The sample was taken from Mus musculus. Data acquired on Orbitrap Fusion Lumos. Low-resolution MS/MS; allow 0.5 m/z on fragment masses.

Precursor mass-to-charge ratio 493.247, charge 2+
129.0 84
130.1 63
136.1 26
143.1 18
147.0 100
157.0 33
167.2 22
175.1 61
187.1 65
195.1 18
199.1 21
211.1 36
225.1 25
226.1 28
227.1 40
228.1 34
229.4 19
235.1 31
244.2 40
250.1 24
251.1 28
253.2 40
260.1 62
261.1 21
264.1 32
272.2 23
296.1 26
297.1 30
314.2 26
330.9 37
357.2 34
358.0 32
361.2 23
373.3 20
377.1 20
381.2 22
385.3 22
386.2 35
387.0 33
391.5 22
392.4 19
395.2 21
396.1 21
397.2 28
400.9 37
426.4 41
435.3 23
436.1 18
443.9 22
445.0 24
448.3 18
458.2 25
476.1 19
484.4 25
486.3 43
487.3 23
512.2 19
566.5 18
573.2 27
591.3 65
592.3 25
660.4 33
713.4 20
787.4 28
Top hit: VQS(ph)PPHLK
Probability: 0.99
Modifications: phosphorylation on S3 | Monoisotopic mass: 984.4794 Da | Intensity explained: 29% | Protein: Whirlin (Whrn, Q80VW5) | Location: 694-701 | Protein's organism: Mus musculus | Observed mass: 984.479 Da
Ions assigned:
y1-H2O 129.0
y1 147.0
b2-NH3 211.1
y2 260.1
b3-H3PO4 297.1
y6-H3PO4^2 330.9
b3-H2O 377.1
b3 395.2
y3 397.2
y7^2 443.9
parent-H2O^2 484.4
y5 591.3
y5 isotope 592.3
y6-H3PO4 660.4